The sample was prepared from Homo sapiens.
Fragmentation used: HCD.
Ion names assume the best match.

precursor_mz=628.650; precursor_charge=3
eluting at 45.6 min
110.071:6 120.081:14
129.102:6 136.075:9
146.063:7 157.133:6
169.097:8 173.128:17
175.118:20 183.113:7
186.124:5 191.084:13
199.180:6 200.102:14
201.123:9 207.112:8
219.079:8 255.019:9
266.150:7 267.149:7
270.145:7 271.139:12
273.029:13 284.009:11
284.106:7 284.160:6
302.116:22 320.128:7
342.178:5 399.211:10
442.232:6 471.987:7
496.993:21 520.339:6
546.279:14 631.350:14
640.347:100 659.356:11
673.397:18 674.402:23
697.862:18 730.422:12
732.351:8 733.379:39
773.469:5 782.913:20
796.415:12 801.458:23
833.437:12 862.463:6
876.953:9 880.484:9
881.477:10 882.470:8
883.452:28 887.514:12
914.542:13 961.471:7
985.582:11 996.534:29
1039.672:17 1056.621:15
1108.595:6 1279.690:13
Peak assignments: {"110.071": "immonium H", "120.081": "immonium F", "173.128": "int. TV-CO", "175.118": "y1", "183.113": "int. TV-H2O", "191.084": "a2", "201.123": "int. TV", "219.079": "b2", "266.150": "int. PSV-H2O", "284.160": "int. PSV", "302.116": "b3-H2O", "320.128": "b3", "399.211": "y3", "442.232": "y7++", "546.279": "y4", "640.347": "y11++", "659.356": "y5", "697.862": "y12++", "733.379": "y13++", "782.913": "y14++", "796.415": "y6", "833.437": "y15++", "876.953": "y16++", "883.452": "y7", "996.534": "y8", "1279.690": "y11"}
Candidate: MSTVADPSVISHLFSHR
Match confidence: secure
Mods: none | Chemical formula: C82H130N24O25S | Theoretical neutral mass: 1882.9360 Da | Explained intensity: 54% | From protein: Acetyl-coenzyme A synthetase, cytoplasmic (ACSS2, Q9NR19) | Location: 680-696 | Species: Homo sapiens | Residues the ladder does not order: P7-V9, S15-H16